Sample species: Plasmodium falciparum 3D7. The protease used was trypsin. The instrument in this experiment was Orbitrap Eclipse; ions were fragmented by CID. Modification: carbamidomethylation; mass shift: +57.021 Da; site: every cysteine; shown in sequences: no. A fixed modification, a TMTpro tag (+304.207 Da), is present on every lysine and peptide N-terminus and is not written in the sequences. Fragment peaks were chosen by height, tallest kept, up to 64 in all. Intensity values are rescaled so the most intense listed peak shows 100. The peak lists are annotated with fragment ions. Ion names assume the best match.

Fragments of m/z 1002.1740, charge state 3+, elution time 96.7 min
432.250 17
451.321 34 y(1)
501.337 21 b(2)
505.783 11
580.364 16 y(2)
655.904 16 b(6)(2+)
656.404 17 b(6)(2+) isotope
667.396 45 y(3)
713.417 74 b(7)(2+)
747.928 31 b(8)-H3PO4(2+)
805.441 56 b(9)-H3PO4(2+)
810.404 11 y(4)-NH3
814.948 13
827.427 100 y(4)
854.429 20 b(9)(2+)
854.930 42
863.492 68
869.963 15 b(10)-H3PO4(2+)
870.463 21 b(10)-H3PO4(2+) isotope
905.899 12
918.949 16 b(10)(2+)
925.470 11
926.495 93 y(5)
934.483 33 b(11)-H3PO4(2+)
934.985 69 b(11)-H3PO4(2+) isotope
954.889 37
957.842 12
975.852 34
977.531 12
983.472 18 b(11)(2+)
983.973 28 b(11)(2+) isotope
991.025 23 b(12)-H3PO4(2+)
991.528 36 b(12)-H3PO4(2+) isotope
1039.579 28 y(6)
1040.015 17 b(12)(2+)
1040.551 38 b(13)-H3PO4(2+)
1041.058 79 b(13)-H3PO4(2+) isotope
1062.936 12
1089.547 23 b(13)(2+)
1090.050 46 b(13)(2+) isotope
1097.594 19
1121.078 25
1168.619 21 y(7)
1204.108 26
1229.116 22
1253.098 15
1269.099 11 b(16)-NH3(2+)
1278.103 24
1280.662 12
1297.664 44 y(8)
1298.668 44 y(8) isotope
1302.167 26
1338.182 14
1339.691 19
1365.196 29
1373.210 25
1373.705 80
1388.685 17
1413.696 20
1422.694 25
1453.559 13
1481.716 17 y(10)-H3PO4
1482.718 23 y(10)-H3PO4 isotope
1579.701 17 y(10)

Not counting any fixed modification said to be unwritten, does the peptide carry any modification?
Yes. On the peptide: phosphorylation on S8.

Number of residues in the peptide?
Residues: 17.

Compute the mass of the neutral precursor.
3003.500 Da. Working: subtract the proton mass 1.00728 from the m/z, then multiply by 3.

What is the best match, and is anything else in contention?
{"PVTFKEDS[Phospho]DEEIVCSEK": "99%"}